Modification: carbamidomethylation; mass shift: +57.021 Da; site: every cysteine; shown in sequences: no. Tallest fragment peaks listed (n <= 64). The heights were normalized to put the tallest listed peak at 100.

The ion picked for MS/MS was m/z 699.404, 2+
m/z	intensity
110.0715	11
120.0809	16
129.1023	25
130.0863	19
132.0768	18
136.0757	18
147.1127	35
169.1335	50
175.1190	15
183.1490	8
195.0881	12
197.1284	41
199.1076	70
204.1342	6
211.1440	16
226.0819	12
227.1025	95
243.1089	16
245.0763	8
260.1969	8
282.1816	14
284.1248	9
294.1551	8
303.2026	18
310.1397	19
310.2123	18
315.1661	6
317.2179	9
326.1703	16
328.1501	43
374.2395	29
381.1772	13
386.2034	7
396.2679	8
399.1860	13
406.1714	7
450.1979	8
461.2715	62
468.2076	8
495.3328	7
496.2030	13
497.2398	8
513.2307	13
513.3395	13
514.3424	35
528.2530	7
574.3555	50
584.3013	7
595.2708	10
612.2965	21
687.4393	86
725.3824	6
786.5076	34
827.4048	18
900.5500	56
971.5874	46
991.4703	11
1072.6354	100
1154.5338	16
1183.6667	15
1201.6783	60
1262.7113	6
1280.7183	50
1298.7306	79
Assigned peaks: y1-H2O 129.1023, y1-NH3 130.0863, y1 147.1127, a2 169.1335, b2 197.1284, internal PE-CO 199.1076, internal PE 227.1025, y2 260.1969, internal PET-H2O 310.1397, internal LSGG 315.1661, y3 317.2179, b3 326.1703, internal PET 328.1501, y4 374.2395, internal TANV 386.2034, internal PETA 399.1860, y5 461.2715, internal PETAN 513.2307, y6 574.3555, a6 584.3013, b6-NH3 595.2708, b6 612.2965, y7 687.4393, y8 786.5076, y9 900.5500, y10 971.5874, y11 1072.6354, y12-H2O 1183.6667, y12 1201.6783, y13-H2O 1280.7183, y13 1298.7306
Possible sequences: {"VPETANVLLSGGIK": "secure, 99%"}
Elemental formula: C62H108N16O20
Residues the ladder does not order: none

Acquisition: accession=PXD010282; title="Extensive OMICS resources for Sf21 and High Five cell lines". The study's record names Spodoptera frugiperda and Trichoplusia ni. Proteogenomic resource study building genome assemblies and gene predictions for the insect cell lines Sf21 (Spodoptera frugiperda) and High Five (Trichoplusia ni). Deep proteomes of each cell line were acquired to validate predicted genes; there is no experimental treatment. Experimental condition: strain: Sf21; material: cells; extract: tryptic peptides, high pH reversed-phase prefractionated; method: MaxQuant Andromeda peak list, HCD FTMS. The protease used was trypsin. Fragment m/z values are singly charged equivalents where a charge could be assigned, and as recorded otherwise.